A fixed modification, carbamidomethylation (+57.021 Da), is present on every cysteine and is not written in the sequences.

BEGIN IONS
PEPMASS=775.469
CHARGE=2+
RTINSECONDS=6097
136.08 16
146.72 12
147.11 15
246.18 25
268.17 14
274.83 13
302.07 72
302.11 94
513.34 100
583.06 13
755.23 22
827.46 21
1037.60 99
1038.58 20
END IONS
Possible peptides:
  RLDEISLPIPGLVK 90%
Modifications: none
Molecular formula: C71H124N18O20
Share of listed intensity explained: 51%
Protein's organism: Liquorilactobacillus hordei
Precursor neutral mass: 1548.923 Da
Order not shown by the fragments: R1-L7, P8-I9, P10-L12
Labelled peaks: 513.34 (y5), 1037.60 (b9), 246.18 (y2), 827.46 (b7), 147.11 (y1), 268.17 (internal IPG)

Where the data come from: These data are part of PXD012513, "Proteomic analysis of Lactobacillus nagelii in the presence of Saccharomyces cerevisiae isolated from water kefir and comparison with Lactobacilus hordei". Sample conditions: organism: Liquorilactobacillus hordei; strain: TMW 1.1822; material: whole culture cells; treatment: none (single culture); time: 10 hour; medium: water kefir medium. Peptides were produced with trypsin as the protease. The instrument was Q Exactive HF, and the fragmentation method was HCD.